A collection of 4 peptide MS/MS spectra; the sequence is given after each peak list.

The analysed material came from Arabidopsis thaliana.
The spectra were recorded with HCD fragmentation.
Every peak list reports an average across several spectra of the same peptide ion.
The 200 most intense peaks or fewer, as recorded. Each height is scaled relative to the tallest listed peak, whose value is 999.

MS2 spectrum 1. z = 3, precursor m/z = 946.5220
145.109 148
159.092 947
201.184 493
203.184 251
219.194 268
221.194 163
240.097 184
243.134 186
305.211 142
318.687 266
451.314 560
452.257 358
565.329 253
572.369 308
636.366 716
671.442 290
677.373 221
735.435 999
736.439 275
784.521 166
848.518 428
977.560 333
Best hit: [iTRAQ8plex]-M[Oxidation]LAVLEQNILWVNPDC[Carbamidomethyl]GLK[iTRAQ8plex] (prob. 90%)
Identified fragments: y1 at 451.314 | b2 at 565.329 | b3 at 636.366 | b4 at 735.435 | b5 at 848.518 | b6 at 977.560 | b3-CH4SO at 572.369 | b4-CH4SO at 671.442 | b5-CH4SO at 784.521 | LE internal at 243.134 | imm W at 159.092 | intact tag at 305.211 | b4 M+1 at 736.439

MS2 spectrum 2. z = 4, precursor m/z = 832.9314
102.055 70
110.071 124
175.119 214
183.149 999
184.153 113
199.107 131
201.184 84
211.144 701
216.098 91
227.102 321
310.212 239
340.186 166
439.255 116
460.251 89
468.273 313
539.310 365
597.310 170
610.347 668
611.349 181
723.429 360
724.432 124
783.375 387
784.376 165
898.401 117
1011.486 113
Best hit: [iTRAQ8plex]-YAAISQDSGLVPIVEPEIMLDGEHGIDR (prob. 90%)
Identified fragments: y1 at 175.119 | y4 at 460.251 | y5 at 597.310 | y7 at 783.375 | y8 at 898.401 | y9 at 1011.486 | b1 at 468.273 | b2 at 539.310 | b3 at 610.347 | b4 at 723.429 | PI-CO internal at 183.149 | EP-CO internal at 199.107 | PI internal at 211.144 | SQ internal at 216.098 | EP internal at 227.102 | LVP internal at 310.212 | PEI internal at 340.186 | PIVE internal at 439.255 | imm E at 102.055 | imm H at 110.071 | PI-CO internal M+1 at 184.153 | b3 M+1 at 611.349 | b4 M+1 at 724.432 | y7 M+1 at 784.376

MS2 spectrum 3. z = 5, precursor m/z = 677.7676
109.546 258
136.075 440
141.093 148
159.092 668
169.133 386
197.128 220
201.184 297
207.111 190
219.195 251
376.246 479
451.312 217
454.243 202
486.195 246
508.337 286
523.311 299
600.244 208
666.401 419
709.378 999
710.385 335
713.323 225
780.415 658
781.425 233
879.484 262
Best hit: [iTRAQ8plex]-AFADAVPSWDNIVVAYEPVWAIGTGK[iTRAQ8plex] (prob. 90%)
Identified fragments: y1 at 451.312 | y2 at 508.337 | y4 at 666.401 | b1 at 376.246 | b2 at 523.311 | b4 at 709.378 | b5 at 780.415 | b6 at 879.484 | VP-CO internal at 169.133 | VP internal at 197.128 | PVWA internal at 454.243 | PSWD internal at 486.195 | PSWDN internal at 600.244 | PSWDNI internal at 713.323 | imm Y at 136.075 | imm W at 159.092 | b4 M+1 at 710.385 | b5 M+1 at 781.425

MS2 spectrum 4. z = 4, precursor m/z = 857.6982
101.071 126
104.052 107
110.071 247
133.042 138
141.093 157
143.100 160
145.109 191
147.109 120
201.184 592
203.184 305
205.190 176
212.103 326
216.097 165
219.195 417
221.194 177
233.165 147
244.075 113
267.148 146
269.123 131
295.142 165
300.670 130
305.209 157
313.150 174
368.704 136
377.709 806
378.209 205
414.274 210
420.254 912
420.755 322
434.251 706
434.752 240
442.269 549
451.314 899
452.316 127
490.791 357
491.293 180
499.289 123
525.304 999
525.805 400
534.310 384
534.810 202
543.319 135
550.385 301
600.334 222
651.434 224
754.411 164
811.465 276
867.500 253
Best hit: [iTRAQ8plex]-HTGPGILSMANAGPNTNGSQFFIC[Carbamidomethyl]TVK[iTRAQ8plex] (prob. 90%)
Identified fragments: y1 at 451.314 | y2 at 550.385 | y3 at 651.434 | y4 at 811.465 | b1 at 442.269 | b2 at 543.319 | b3 at 600.334 | b3^2+ at 300.670 | b5 at 754.411 | b5^2+ at 377.709 | b6 at 867.500 | b6^2+ at 434.251 | b7^2+ at 490.791 | b8^2+ at 534.310 | b2-H2O at 525.304 | b5-H2O^2+ at 368.704 | a1 at 414.274 | PN internal at 212.103 | NT internal at 216.097 | FF-CO internal at 267.148 | GPN internal at 269.123 | FF internal at 295.142 | PNT internal at 313.150 | imm Q at 101.071 | imm M at 104.052 | imm H at 110.071 | imm C(cam) at 133.042 | intact tag at 305.209 | b5^2+ M+1 at 378.209 | b6^2+ M+1 at 434.752 | y1 M+1 at 452.316 | b7^2+ M+1 at 491.293 | b8^2+ M+1 at 534.810